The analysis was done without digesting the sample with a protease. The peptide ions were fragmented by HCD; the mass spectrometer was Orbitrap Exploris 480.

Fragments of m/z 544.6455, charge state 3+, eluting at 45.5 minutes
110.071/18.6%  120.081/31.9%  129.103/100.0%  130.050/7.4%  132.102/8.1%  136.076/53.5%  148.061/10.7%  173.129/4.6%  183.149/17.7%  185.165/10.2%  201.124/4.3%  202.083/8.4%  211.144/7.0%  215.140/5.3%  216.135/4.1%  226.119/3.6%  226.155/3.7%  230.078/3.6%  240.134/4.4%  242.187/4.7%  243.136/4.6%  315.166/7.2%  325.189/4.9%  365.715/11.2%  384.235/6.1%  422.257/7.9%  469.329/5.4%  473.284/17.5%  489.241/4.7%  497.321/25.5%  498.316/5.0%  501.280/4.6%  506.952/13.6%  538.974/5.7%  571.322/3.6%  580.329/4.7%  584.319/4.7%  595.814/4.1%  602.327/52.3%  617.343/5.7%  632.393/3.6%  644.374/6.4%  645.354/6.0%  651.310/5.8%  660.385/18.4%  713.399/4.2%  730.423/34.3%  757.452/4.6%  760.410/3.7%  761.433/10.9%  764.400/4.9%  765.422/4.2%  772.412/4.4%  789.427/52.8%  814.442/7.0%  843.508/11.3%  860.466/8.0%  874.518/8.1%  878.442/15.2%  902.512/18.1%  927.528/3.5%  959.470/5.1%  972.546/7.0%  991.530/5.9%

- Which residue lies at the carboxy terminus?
  Residue: leucine or isoleucine (L/I).

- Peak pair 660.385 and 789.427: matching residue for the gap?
  The observed gap, 129.042, agrees with the residue mass of glutamate (E), 129.043.

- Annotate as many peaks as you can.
  136.076: immonium Y; 789.427: b6; 602.327: y5; 730.423: y6; 497.321: b4; 660.385: b5; 902.512: b7; 473.284: y4; 843.508: y7; 365.715: y6²⁺; 761.433: a6; 132.102: y1; 874.518: a7; 422.257: y7²⁺; 315.166: KEG internal; 972.546: y8; 384.235: b3; 538.974: precursor-NH3³⁺; 469.329: a4; 242.187: LK internal; 584.319: y5-H2O; 580.329: b9²⁺; 243.136: y2-NH3; 713.399: y6-NH3; 632.393: a5; 571.322: b9-H2O²⁺

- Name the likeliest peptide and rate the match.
  RLNLYELKEGRQI (very high)